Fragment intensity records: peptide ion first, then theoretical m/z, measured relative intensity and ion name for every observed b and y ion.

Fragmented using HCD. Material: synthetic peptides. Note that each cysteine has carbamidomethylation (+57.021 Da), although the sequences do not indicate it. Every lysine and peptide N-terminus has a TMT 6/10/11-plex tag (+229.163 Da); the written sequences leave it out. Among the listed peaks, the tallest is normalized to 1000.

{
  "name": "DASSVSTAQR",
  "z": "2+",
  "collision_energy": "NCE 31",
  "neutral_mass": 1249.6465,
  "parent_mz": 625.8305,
  "peak_list": [[175.119, 600, "y1"], [345.197, 600, "b1"], [416.234, 200, "b2"], [590.298, 200, "b4"], [689.367, 600, "b5"], [748.395, 200, "y7"], [776.399, 400, "b6"], [835.427, 400, "y8"], [877.446, 400, "b7"], [906.464, 1000, "y9"], [948.484, 400, "b8"], [1076.542, 800, "b9"]]
}

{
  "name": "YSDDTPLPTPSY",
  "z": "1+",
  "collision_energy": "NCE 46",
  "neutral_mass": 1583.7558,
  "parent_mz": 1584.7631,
  "peak_list": [[182.081, 100, "y1"], [269.113, 150, "y2"], [366.166, 120, "y3"], [393.234, 310, "b1"], [480.266, 160, "b2"], [595.292, 580, "b3"], [710.319, 1000, "b4"], [811.367, 60, "b5"]]
}

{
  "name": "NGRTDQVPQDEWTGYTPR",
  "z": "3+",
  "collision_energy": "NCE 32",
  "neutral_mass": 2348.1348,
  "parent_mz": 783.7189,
  "peak_list": [[272.172, 62, "y2"], [387.209, 1000, "b5++"], [451.238, 250, "b6++"], [500.772, 312, "b7++"], [593.304, 62, "y5"], [613.328, 62, "b9++"], [670.841, 500, "b10++"], [675.310, 125, "y11++"], [694.352, 62, "y6"], [735.363, 125, "b11++"], [828.402, 62, "b12++"], [880.431, 125, "y7"], [907.437, 62, "b14++"], [1000.537, 125, "b7"], [1009.474, 188, "y8"], [1124.501, 62, "y9"], [1349.612, 125, "y11"]]
}

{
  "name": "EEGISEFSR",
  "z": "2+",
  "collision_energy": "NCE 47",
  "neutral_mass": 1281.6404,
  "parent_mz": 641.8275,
  "peak_list": [[175.119, 1000, "y1"], [262.151, 180, "y2"], [359.213, 510, "b1"], [409.219, 370, "y3"], [488.255, 380, "b2"], [538.262, 60, "y4"], [545.277, 850, "b3"], [625.294, 90, "y5"], [658.361, 370, "b4"], [738.378, 30, "y6"], [745.393, 310, "b5"], [795.400, 170, "y7"], [874.436, 160, "b6"], [924.442, 100, "y8"], [1021.504, 10, "b7"]]
}

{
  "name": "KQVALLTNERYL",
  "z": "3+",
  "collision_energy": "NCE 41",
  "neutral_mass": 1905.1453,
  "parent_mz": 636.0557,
  "peak_list": [[132.102, 40, "y1"], [294.218, 310, "b1++"], [295.165, 80, "y2"], [358.247, 780, "b2++"], [407.781, 720, "b3++"], [443.300, 1000, "b4++"], [451.266, 240, "y3"], [499.842, 780, "b5++"], [556.384, 300, "b6++"], [580.309, 60, "y4"], [587.428, 190, "b1"], [606.908, 120, "b7++"], [663.929, 70, "b8++"], [694.352, 80, "y5"], [715.487, 80, "b2"], [728.450, 100, "b9++"], [795.400, 200, "y6"], [814.555, 70, "b3"], [885.592, 90, "b4"], [908.484, 170, "y7"], [998.676, 60, "b5"], [1021.568, 80, "y8"], [1092.605, 120, "y9"], [1191.673, 50, "y10"], [1319.732, 60, "y11"]]
}

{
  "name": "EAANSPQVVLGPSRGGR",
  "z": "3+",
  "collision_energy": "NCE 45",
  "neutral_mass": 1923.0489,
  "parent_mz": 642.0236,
  "peak_list": [[175.119, 190, "y1"], [223.135, 10, "y4++"], [232.140, 30, "y2"], [289.162, 170, "y3"], [315.178, 40, "y6++"], [343.688, 90, "y7++"], [359.213, 340, "b1"], [400.230, 100, "y8++"], [430.250, 440, "b2"], [445.263, 20, "y4"], [449.764, 50, "y9++"], [499.299, 20, "y10++"], [501.287, 580, "b3"], [563.328, 10, "y11++"], [611.854, 70, "y12++"], [615.330, 920, "b4"], [629.348, 50, "y6"], [655.370, 20, "y13++"], [686.369, 150, "y7"], [702.362, 1000, "b5"], [712.392, 10, "y14++"], [747.910, 10, "y15++"], [783.429, 150, "y16++"], [799.453, 110, "y8"], [898.522, 60, "y9"], [927.473, 270, "b7"], [997.590, 30, "y10"], [1026.542, 40, "b8"], [1125.649, 20, "y11"], [1222.702, 20, "y12"]]
}

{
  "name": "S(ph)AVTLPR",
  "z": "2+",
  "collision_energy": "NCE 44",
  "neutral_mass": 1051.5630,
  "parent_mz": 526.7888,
  "peak_list": [[175.119, 1000, "y1"], [272.172, 780, "y2"], [385.256, 220, "y3"], [397.169, 190, "b1"], [486.303, 530, "y4"], [567.274, 240, "b3"], [585.372, 210, "y5"], [656.409, 340, "y6"]]
}

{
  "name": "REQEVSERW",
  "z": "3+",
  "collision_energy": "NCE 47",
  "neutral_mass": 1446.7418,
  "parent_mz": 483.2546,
  "peak_list": [[193.639, 320, "b1++"], [205.097, 140, "y1"], [258.161, 170, "b2++"], [322.190, 170, "b3++"], [361.198, 370, "y2"], [386.271, 90, "b1"], [386.711, 960, "b4++"], [436.245, 180, "b5++"], [479.761, 240, "b6++"], [515.314, 1000, "b2"], [544.283, 210, "b7++"], [577.273, 800, "y4"], [643.372, 70, "b3"], [676.341, 410, "y5"], [772.415, 340, "b4"], [805.384, 110, "y6"], [933.442, 140, "y7"], [1062.485, 60, "y8"]]
}

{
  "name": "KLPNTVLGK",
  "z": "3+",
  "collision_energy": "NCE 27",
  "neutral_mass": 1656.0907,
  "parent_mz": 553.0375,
  "peak_list": [[294.218, 80, "b1++"], [350.760, 480, "b2++"], [376.276, 80, "y1"], [399.286, 40, "b3++"], [433.297, 420, "y2"], [456.308, 200, "b4++"], [479.300, 100, "y7++"], [506.831, 480, "b5++"], [535.842, 50, "y8++"], [546.381, 520, "y3"], [556.366, 1000, "b6++"], [587.428, 40, "b1"], [612.908, 560, "b7++"], [641.418, 50, "b8++"], [645.450, 140, "y4"], [700.512, 70, "b2"], [746.497, 60, "y5"], [957.593, 100, "y7"]]
}

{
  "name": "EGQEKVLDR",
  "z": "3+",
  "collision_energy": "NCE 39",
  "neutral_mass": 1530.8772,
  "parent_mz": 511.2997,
  "peak_list": [[175.119, 940, "y1"], [290.146, 20, "y2"], [359.213, 90, "b1"], [403.230, 40, "y3"], [416.234, 30, "b2"], [430.282, 130, "y5++"], [494.803, 20, "y6++"], [502.298, 60, "y4"], [515.800, 360, "b5++"], [544.293, 80, "b3"], [565.335, 290, "b6++"], [587.343, 200, "y8++"], [621.877, 140, "b7++"], [673.335, 70, "b4"], [679.390, 1000, "b8++"]]
}

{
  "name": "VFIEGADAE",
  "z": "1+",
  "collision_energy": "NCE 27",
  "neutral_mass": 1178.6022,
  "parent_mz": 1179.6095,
  "peak_list": [[329.239, 200, "b1"], [476.307, 280, "b2"], [589.391, 380, "b3"], [591.226, 20, "y6"], [704.310, 40, "y7"], [718.434, 570, "b4"], [775.455, 200, "b5"], [846.492, 360, "b6"], [851.378, 60, "y8"], [961.519, 1000, "b7"], [1032.556, 450, "b8"]]
}

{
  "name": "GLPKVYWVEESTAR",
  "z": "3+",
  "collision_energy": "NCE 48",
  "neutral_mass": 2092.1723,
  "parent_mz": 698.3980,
  "peak_list": [[175.119, 660, "y1"], [246.156, 120, "y2"], [287.192, 1000, "b1"], [347.204, 60, "y3"], [400.276, 560, "b2"], [427.797, 300, "b4++"], [434.236, 250, "y4"], [477.331, 260, "b5++"], [497.328, 30, "b3"], [558.863, 260, "b6++"], [563.278, 140, "y5"], [651.902, 80, "b7++"], [692.321, 50, "y6"], [765.958, 20, "b9++"], [791.389, 60, "y7"], [854.586, 20, "b4"], [977.469, 50, "y8"], [1140.532, 40, "y9"], [1239.600, 20, "y10"]]
}